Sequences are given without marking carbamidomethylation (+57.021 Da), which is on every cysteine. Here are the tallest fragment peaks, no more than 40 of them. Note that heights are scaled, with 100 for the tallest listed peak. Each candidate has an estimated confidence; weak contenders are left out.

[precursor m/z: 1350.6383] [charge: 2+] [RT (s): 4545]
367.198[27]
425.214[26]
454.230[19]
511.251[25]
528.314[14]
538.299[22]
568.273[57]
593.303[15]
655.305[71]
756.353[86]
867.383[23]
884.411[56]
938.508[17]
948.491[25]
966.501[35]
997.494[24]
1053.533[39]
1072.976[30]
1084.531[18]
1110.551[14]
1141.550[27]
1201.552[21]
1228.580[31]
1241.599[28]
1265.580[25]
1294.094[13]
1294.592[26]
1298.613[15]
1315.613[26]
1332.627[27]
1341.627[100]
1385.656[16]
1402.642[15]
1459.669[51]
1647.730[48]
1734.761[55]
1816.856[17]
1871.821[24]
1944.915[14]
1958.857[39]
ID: LGGAGSISVSHSGMGSSSGSIQTSGGSGYK [99%]
Modified residues: none; Calculated mass: 2699.2457 Da; Organism: Homo sapiens; Precursor neutral mass: 2699.262 Da; Stretches of unproven order: G3-A4, G5-I7, S8-V9, G28-K30
Fragment ions: y3 +GYK (367.198), y4 +S (454.230), y5 +G (511.251), y6 +G (568.273), y7 +S (655.305), y8 +T (756.353), y9 +Q (884.411), y10 +I (997.494), y11 +S (1084.531), y12 +G (1141.550), y13 +S (1228.580), y14 +S (1315.613), y15 +S (1402.642), y16 +G (1459.669), y18 +GM (1647.730), y19 +S (1734.761), y20 +H (1871.821), y21 +S (1958.857), y23++ +SV (1072.976), y26++ +GSI (1201.552), y28++ +GA (1265.580), y29++ +G (1294.094), b11 (966.501), b12 +S (1053.533), b13 +G (1110.551), b14 +M (1241.599), b15 +G (1298.613), b16 +S (1385.656), b21 (1816.856), b22 +Q (1944.915), y9-NH3 (867.383), b6-H2O (425.214), b7-H2O (538.299), b11-H2O (948.491), a11 (938.508), parent-H2O++ (1341.627), y29++ iso1 (1294.592)

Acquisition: The sample material stems from Homo sapiens. Sample conditions: material: stimulated saliva; extract: LysC and trypsin digest; method: nano-LC C18 reversed phase, Q Exactive HF, top12 DDA HCD. Digested with trypsin. For these spectra the fragmentation method was HCD.